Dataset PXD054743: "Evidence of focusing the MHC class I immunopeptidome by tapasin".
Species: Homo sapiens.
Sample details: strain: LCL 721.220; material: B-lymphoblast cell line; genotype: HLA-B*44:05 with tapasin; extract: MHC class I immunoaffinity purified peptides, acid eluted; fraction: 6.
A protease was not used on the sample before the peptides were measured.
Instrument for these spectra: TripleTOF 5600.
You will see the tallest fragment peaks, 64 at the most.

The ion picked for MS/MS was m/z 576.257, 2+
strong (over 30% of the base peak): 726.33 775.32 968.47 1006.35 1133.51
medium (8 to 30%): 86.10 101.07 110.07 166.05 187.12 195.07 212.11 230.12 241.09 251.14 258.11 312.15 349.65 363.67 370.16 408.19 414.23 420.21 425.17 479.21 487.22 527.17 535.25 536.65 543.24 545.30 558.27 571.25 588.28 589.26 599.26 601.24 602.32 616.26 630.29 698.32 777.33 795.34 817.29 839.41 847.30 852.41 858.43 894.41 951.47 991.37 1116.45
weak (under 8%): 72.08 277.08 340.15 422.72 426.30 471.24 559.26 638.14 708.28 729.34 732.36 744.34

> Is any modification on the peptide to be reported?
Yes. On the peptide: oxidation on M9.

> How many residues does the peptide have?
Length: 9 residues.

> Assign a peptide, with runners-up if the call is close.
QEVSYHIEM[Oxidation], 95%

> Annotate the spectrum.
mz,ion
968.47,b8-H2O
726.33,b6-H2O
589.26,b5-H2O
795.34,y6
408.19,y3
110.07,imm(H)
258.11,b2
894.41,y7
839.41,b7-H2O
166.05,y1
777.33,y6-H2O
101.07,a1
420.21,b7-H2O++
363.67,b6-H2O++
744.34,b6